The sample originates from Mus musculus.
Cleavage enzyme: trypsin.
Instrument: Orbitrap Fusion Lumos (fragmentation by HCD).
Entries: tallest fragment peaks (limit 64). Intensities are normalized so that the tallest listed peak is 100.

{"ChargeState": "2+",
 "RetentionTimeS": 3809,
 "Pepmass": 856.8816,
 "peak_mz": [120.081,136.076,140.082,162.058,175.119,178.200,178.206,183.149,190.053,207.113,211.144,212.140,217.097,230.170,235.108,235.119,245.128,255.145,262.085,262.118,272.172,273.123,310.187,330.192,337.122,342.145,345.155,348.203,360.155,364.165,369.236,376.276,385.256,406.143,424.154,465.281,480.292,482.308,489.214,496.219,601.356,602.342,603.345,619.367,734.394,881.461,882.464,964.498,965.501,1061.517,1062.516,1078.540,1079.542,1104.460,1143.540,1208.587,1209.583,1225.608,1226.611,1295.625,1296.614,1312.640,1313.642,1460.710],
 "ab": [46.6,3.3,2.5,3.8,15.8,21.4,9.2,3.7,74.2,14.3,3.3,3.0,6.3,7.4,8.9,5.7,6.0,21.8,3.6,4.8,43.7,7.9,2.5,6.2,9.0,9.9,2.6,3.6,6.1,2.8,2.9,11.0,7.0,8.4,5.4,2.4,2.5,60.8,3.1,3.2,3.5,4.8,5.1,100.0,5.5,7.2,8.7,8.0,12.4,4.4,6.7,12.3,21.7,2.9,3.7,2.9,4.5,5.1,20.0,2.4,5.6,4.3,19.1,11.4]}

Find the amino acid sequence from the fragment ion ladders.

With a charge of 2+, the precursor at m/z 856.8816 amounts to 1711.749 Da as a neutral molecule.

y series, reading in from the C-terminus, initial value water plus a proton (19.018):
y1 175.119: +156.101 = R
y2 272.172: +97.053 = P
y3 385.256: +113.084 = L/I
y4 482.308: +97.052 = P
y5 619.367: +137.059 = H
y6 734.394: +115.027 = D
y7 881.461: +147.067 = F
MH+ - last y ion: 831.29 = residues left unassigned

b series (read from the N-terminus; start 1.007, a proton):
b1 190.053: +189.046 = M(+15.99) with the terminal +42.01
b2 337.122: +147.069 = F
b3 424.154: +87.032 = S

Across the two ladders, b 424.154 to the complement of y 881.461: 408.15 = residues left unassigned

These singly charged ions give only part of the sequence: (ac)-M(ox)FS[408.15]FDHPLPR. L = Leu or Ile.

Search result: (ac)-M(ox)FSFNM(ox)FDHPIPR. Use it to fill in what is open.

FNM(ox) accounts for the 408.15 gap (calc. 408.147).
Whole peptide: calculated 1711.749 Da, measured 1711.749.

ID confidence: near certain
Assignments: 120.081 immonium F, 162.058 a1, 175.119 y1, 183.149 int(PI-CO), 190.053 b1, 207.113 int(FS-CO), 211.144 int(PI), 217.097 int(FS-H2O), 235.108 int(FS), 235.119 int(HP), 255.145 y2-NH3, 262.085 int(NM(ox)), 262.118 int(FN), 272.172 y2, 273.123 b2-CH4SO, 337.122 b2, 348.203 int(HPI), 360.155 b3-CH4SO, 385.256 y3, 406.143 b3-H2O, 424.154 b3, 465.281 y4-NH3, 482.308 y4, 496.219 int(FSFN), 602.342 y5-NH3, 619.367 y5, 734.394 y6, 881.461 y7, 964.498 y8-CH4SO, 1078.540 y9-CH4SO, 1225.608 y10-CH4SO, 1312.640 y11-CH4SO